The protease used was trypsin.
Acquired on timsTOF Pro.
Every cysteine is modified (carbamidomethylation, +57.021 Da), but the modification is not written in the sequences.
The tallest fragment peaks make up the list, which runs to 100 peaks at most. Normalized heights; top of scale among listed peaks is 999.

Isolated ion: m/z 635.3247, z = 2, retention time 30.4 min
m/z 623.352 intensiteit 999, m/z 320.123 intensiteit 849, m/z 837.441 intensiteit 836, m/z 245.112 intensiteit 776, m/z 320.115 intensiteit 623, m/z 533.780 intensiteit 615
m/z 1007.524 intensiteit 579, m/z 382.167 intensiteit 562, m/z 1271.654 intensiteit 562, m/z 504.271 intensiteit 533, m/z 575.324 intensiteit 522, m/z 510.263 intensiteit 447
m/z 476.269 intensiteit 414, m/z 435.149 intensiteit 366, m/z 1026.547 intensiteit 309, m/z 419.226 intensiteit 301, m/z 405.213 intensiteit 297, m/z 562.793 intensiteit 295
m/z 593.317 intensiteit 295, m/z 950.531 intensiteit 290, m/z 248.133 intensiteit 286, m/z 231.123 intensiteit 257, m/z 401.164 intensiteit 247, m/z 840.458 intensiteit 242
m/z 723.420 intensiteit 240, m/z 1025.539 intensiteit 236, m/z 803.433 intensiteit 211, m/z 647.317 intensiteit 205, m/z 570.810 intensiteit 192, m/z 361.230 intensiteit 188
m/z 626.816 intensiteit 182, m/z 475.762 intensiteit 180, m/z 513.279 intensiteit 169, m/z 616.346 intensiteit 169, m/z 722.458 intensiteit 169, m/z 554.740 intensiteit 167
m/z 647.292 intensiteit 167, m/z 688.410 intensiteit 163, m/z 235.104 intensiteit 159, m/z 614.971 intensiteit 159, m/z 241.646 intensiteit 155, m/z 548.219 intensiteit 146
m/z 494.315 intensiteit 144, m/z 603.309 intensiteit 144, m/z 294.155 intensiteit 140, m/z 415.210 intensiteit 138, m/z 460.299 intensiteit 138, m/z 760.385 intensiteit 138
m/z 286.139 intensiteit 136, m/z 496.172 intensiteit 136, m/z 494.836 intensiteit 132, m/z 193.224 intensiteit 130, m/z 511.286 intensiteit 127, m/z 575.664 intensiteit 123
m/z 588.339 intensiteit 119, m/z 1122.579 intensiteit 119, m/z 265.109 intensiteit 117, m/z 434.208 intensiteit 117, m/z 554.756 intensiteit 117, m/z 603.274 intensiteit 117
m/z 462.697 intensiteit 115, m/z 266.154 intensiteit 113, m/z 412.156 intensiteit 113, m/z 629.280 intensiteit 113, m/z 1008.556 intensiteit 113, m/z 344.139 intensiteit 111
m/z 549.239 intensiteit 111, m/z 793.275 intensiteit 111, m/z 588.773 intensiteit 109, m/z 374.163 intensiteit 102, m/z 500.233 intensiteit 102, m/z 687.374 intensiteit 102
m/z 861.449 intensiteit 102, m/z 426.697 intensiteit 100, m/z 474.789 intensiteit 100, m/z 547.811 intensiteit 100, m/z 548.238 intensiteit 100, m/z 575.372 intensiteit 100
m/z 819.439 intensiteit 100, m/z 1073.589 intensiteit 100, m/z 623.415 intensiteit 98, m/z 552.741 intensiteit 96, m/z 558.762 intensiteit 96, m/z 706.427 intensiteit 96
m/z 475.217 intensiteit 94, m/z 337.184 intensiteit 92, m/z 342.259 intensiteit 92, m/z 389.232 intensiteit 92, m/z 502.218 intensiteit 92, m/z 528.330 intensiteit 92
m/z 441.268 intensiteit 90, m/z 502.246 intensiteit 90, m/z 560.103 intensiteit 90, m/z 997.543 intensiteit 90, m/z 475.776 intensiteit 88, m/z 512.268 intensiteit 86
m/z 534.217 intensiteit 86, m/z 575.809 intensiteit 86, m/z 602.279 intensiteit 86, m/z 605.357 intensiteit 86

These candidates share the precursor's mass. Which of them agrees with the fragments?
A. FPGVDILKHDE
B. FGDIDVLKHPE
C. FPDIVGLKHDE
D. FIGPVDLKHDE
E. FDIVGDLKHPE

Chosen: B (FGDIDVLKHPE).

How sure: high, 99%
Interpreted peaks: {"y2": 245.112, "int GDI": 286.139, "b3": 320.123, "y3": 382.167, "int GDID": 401.164, "y7 2+": 419.226, "int IDVL": 441.268, "y8 2+": 475.762, "b9-H2O 2+": 504.271, "y4": 510.263, "b9 2+": 513.279, "b5": 548.238, "y5": 623.352, "precursor-NH3 2+": 626.816, "b6-H2O": 629.280, "b6": 647.292, "b7": 760.385, "y7-H2O": 819.439, "y7": 837.441, "y8": 950.531, "a9": 997.543, "b9-H2O": 1007.524, "b9": 1025.539, "b10": 1122.579}